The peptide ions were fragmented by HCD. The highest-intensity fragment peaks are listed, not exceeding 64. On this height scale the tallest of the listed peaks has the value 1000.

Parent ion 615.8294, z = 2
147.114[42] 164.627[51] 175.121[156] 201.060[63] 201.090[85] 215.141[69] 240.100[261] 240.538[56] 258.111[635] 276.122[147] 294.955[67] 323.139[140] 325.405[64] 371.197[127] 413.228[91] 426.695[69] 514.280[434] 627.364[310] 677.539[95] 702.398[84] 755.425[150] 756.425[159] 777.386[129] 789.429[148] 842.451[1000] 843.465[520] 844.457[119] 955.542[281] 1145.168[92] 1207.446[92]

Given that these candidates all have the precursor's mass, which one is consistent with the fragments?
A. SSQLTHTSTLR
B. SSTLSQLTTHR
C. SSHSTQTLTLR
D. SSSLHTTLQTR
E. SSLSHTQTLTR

Candidate B, SSTLSQLTTHR. Match counts for b and y ions: 1 for A, 8 for B, 1 for C, 1 for D and 1 for E.

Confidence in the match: 99%
Annotation:
y1 +R: 175.121
y3 +TH: 413.228
y4 +T: 514.280
y5 +L: 627.364
y6 +Q: 755.425
y7 +S: 842.451
y8 +L: 955.542
b3 +SST: 276.122
b3-H2O: 258.111
b4-H2O: 371.197
int(TL): 215.141